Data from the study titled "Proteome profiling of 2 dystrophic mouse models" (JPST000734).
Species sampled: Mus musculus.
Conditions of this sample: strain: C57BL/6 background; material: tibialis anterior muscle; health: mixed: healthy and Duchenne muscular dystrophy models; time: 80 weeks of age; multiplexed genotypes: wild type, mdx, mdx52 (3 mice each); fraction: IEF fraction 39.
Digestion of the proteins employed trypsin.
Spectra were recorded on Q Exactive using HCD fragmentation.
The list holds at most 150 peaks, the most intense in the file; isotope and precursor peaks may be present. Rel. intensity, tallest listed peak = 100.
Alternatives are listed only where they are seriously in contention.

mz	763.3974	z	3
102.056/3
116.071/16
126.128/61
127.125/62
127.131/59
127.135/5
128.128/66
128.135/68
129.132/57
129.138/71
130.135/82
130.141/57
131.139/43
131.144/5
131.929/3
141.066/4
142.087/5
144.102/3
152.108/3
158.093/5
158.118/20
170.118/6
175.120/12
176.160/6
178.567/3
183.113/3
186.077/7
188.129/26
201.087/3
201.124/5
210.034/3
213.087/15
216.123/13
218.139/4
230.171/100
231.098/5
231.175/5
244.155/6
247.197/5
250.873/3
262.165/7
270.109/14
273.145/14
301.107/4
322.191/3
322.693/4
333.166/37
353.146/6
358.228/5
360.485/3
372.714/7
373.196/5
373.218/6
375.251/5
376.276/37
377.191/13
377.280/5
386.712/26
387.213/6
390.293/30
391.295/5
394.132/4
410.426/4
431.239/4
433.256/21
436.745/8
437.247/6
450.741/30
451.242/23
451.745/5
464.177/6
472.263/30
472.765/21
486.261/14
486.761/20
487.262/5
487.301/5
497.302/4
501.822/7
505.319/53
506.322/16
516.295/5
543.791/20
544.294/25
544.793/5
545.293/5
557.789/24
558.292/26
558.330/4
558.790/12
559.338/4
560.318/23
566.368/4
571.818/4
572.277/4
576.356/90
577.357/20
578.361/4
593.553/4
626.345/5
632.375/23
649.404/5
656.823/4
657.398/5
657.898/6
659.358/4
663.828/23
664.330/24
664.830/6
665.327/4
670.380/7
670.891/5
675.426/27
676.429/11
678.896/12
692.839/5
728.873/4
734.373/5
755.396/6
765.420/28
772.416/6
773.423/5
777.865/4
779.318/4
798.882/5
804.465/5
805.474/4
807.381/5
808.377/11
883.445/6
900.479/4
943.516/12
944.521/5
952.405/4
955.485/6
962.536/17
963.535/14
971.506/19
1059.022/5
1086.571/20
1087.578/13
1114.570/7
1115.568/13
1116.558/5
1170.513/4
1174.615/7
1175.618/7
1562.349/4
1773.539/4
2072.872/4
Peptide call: unassigned